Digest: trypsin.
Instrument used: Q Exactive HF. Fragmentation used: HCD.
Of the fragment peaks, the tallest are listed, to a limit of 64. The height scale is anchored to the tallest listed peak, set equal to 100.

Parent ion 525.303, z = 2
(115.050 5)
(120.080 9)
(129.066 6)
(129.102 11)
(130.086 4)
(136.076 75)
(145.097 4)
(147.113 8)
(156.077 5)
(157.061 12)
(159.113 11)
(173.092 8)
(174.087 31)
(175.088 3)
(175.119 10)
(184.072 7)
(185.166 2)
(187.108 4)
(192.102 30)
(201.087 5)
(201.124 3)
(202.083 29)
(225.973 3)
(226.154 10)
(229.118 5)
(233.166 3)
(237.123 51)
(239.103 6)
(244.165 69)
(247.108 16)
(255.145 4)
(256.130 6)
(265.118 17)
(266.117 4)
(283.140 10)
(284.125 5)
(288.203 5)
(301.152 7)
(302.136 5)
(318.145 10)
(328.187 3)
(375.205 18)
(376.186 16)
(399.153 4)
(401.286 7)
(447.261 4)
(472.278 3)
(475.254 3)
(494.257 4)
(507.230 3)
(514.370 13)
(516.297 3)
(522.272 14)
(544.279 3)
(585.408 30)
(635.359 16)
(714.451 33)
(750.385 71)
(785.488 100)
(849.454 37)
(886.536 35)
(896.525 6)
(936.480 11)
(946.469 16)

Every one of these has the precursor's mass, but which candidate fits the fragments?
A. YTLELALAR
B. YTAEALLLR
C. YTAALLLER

YTAEALLLR, option B. Per candidate, the matched b and y ions number 4 for A, 9 for B and 5 for C.

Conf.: 99%
Peak labels: 136.076 (immonium Y), 145.097 (int(TA-CO)), 173.092 (int(TA)), 175.119 (y1), 201.087 (int(AE)), 237.123 (a2), 247.108 (b2-H2O), 265.118 (b2), 284.125 (int(TAE-H2O)), 288.203 (y2), 302.136 (int(TAE)), 318.145 (b3-H2O), 401.286 (y3), 514.370 (y4), 516.297 (precursor-H2O++), 585.408 (y5), 714.451 (y6), 785.488 (y7), 886.536 (y8)
Another precursor seems to contribute: NSVDLFMPK [z=2] - 147.113 (y1), 202.083 (b2), 244.165 (y2), 301.152 (b3), 375.205 (y3), 522.272 (y4), 635.359 (y5), 750.385 (y6), 849.454 (y7), 936.480 (y8)